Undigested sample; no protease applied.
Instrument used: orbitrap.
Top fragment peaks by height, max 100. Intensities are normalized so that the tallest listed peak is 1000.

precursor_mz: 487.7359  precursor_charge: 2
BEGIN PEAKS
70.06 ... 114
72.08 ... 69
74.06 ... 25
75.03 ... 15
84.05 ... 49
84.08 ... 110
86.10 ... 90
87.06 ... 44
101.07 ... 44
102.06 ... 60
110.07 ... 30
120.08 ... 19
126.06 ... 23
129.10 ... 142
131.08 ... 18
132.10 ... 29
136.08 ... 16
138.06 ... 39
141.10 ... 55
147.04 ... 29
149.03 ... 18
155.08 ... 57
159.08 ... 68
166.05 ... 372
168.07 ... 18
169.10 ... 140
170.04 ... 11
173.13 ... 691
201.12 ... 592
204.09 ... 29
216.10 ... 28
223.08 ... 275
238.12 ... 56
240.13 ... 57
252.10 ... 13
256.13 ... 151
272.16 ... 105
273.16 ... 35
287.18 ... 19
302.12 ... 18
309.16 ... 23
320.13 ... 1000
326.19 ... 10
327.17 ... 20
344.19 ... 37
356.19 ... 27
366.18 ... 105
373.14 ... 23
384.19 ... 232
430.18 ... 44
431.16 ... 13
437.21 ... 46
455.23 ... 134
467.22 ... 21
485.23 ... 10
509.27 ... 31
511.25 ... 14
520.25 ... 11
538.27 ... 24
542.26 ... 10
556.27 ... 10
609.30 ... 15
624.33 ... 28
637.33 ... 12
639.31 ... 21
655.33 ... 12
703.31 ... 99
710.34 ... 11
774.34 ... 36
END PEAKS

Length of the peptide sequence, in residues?
10 residues.

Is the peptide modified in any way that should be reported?
Yes, list oxidation on M10.

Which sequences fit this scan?
TVAPASQPGM(ox)
Chance of being right: 0.99
Competing matches: none close

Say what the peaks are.
72.08 -> immonium V | 74.06 -> a1 | 84.05 -> immonium Q-NH3 | 101.07 -> immonium Q | 102.06 -> y1-CH4SO | 141.10 -> int(AP-CO) | 155.08 -> int(PG) | 159.08 -> y2-CH4SO | 166.05 -> y1 | 169.10 -> int(AP) | 173.13 -> a2 | 201.12 -> b2 | 216.10 -> int(SQ) | 223.08 -> y2 | 240.13 -> int(APA) | 256.13 -> y3-CH4SO | 272.16 -> b3 | 302.12 -> y3-H2O | 320.13 -> y3 | 327.17 -> int(APAS) | 384.19 -> y4-CH4SO | 430.18 -> y4-H2O | 431.16 -> y4-NH3 | 509.27 -> b6-H2O | 538.27 -> int(PASQPG) | 542.26 -> y6-CH4SO | 637.33 -> b7-H2O | 639.31 -> y7-CH4SO | 703.31 -> y7 | 710.34 -> y8-CH4SO | 774.34 -> y8

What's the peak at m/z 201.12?
What appears at m/z 201.12 is b2, namely the first 2 residues (TV), charge 1+.

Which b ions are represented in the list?
b2 and b3.